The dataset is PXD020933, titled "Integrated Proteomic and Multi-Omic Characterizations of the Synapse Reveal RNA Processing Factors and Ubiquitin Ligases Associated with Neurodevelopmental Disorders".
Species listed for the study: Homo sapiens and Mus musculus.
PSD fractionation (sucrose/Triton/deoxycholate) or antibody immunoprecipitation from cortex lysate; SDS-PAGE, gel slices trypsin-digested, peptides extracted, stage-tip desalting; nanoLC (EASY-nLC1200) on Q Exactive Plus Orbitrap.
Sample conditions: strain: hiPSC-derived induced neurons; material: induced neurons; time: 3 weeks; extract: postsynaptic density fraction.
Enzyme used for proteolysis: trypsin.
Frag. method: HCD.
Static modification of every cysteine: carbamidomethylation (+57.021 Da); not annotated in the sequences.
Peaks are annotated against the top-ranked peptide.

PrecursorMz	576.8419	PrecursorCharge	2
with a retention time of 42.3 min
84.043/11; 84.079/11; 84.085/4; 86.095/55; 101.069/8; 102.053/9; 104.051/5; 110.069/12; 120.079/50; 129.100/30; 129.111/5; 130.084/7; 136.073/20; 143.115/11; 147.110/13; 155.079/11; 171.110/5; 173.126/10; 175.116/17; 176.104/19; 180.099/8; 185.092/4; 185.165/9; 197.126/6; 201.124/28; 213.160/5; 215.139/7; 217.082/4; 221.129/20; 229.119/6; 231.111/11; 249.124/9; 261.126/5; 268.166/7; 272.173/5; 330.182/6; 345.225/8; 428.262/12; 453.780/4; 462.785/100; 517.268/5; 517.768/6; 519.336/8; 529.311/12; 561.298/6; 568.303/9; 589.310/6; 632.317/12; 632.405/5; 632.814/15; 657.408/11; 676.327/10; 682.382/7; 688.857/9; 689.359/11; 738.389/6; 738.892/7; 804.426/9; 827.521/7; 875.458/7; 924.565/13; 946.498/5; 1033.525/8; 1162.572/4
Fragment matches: 175.116 (y1), 428.262 (y4), 529.311 (y5), 657.408 (y6), 827.521 (y8), 924.565 (y9), 462.785 (y9++), 229.119 (b2), 453.780 (y9-H2O++), 201.124 (a2), 268.166 (internal-LPG), 86.095 (Imm-L/I)
Candidate: DLPGLKTPVGR
Est. probability: 0.99
Close rivals: none in contention
Modified residues: none; Monoisotopic mass: 1151.6663 Da; Mass error: +2.6 ppm